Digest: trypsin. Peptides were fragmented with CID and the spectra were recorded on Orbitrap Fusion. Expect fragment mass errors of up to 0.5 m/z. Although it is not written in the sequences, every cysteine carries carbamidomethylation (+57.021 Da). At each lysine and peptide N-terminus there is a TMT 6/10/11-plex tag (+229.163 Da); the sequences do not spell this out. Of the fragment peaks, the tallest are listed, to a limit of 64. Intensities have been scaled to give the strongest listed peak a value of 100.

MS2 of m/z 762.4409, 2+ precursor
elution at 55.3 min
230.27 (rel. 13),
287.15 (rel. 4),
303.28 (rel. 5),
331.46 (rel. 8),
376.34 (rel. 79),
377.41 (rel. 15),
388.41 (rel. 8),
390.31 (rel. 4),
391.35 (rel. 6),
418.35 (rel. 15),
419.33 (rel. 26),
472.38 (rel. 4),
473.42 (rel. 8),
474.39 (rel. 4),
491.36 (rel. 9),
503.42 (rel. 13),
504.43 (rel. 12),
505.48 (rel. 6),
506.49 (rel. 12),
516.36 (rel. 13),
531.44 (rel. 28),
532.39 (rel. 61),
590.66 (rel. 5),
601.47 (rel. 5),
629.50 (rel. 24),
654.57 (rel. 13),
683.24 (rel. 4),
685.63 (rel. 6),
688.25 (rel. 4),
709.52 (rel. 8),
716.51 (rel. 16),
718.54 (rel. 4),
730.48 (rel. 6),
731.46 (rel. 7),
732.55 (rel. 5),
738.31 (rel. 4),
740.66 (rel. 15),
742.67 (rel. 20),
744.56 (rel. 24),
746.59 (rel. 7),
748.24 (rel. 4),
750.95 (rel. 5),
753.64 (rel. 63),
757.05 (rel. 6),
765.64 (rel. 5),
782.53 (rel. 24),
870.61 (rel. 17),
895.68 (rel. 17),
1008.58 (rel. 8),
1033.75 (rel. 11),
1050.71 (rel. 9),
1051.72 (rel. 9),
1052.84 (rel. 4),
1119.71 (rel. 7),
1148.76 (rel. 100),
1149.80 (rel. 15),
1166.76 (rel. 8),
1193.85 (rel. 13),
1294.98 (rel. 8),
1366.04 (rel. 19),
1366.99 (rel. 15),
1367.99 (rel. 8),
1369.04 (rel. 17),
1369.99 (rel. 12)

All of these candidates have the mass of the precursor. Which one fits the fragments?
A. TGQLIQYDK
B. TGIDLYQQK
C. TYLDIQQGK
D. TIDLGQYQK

The peptide is TGQLIQYDK (A). Counting the matched b and y ions gives 17 for A, 6 for B, 4 for C and 5 for D.

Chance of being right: 99%
Matched peaks:
  376.34 y1
  491.36 y2
  654.57 y3
  782.53 y4
  895.68 y5
  1008.58 y6
  1193.85 y8
  331.46 b1
  388.41 b2
  516.36 b3
  629.50 b4
  742.67 b5
  870.61 b6
  1033.75 b7
  1148.76 b8
  473.42 y2-18
  765.64 y4-17
  1119.71 y7-17
  303.28 a1
  601.47 a4
  753.64 precursor-18(2+)
  377.41 y1 iso1
  1149.80 b8 iso1